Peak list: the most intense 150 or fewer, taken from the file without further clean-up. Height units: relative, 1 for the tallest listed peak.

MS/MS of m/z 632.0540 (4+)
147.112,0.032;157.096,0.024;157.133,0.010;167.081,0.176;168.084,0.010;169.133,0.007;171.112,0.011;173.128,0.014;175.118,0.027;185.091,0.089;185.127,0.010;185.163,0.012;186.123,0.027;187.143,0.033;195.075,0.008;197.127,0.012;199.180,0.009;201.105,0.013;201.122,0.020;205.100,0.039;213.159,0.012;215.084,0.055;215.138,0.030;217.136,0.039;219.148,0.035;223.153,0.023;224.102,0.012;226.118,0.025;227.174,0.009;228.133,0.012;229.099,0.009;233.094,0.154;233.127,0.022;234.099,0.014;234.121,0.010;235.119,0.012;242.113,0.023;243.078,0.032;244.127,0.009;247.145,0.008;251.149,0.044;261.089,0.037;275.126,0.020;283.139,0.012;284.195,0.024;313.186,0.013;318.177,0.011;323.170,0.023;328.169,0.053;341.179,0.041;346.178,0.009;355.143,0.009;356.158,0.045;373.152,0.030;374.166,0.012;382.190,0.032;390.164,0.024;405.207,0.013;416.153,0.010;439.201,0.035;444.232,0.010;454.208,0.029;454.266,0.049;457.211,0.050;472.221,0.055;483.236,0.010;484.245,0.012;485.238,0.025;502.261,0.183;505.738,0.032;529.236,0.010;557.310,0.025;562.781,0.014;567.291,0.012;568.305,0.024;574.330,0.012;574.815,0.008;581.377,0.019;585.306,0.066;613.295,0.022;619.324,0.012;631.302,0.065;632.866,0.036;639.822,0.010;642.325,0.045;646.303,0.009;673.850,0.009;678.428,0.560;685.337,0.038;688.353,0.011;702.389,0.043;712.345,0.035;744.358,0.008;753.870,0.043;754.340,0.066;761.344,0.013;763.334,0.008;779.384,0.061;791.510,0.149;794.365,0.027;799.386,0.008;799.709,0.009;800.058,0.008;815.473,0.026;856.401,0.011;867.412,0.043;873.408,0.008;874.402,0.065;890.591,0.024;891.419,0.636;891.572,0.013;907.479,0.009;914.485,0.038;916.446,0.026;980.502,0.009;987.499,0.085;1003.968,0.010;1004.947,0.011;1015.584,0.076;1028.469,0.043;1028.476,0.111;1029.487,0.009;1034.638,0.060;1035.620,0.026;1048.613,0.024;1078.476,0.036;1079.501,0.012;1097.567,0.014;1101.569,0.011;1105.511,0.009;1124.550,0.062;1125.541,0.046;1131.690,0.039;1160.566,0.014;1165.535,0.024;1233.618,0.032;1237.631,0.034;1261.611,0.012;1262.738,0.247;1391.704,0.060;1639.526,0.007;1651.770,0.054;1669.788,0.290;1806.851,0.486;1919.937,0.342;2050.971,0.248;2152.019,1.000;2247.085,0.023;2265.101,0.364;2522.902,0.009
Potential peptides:
  EMITMLHYDLLHHPYEPSGNK: 99%
PTMs: none | Chemical formula: C113H169N29O33S2 | Precursor mass error: -0.4 ppm | Explained intensity: 61% | Bonds covered: 17 of 20 | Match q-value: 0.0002 | Measured neutral mass: 2524.187 Da
Labelled peaks: 147.112 = y1+ | 157.096 = int PS-CO | 167.081 = int PS-H2O | 168.084 = int PS-H2O isotope | 185.091 = int PS | 187.143 = int IT-CO | 197.127 = int IT-H2O | 199.180 = int LL-CO | 215.138 = int IT | 223.153 = int LH-CO | 224.102 = int PSG-H2O | 227.174 = int LL | 233.094 = a2+ | 234.099 = a2+ isotope | 235.119 = int HP | 242.113 = int PSG | 243.078 = b2-H2O+ | 244.127 = y2-NH3+ | 251.149 = int LH | 261.089 = b2+ | 275.126 = int HH | 318.177 = y3+ | 346.178 = a3+ | 356.158 = int PSGN | 382.190 = int MLH | 390.164 = int PYE | 405.207 = y4+ | 416.153 = int HYD | 457.211 = b4-H2O+ | 483.236 = int TMLH | 484.245 = y5-H2O+ | 485.238 = y5-NH3+ | 502.261 = y5+ | 505.738 = y9-H2O++ | 529.236 = int LHYD | 613.295 = y6-H2O+ | 753.870 = y13++ | 794.365 = y7+ | 799.386 = y20+++ | 856.401 = b7+ | 873.408 = y8-H2O+ | 891.419 = y8+ | 1028.476 = y9+ | 1029.487 = y9+ isotope | 1124.550 = y19-NH3++ | 1165.535 = y10+ | 1391.704 = y12+ | 1651.770 = y14-H2O+ | 1669.788 = y14+ | 1806.851 = y15+ | 1919.937 = y16+ | 2050.971 = y17+ | 2152.019 = y18+ | 2247.085 = y19-H2O+ | 2265.101 = y19+

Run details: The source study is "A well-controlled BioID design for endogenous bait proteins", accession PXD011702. The sample originates from Homo sapiens. Recorded for this sample: strain: HCT116; material: cells; treatment: doxorubicin and biotin; dose: doxorubicin 1 µM; biotin 50 µM; time: 24 h; medium: McCoy's 5A with dialyzed FBS; extract: streptavidin enrichment of biotinylated proteins. The digest was prepared with trypsin. The peptides were measured on Q Exactive. Where isotope peaks gave a fragment's charge, it was converted to its singly charged m/z.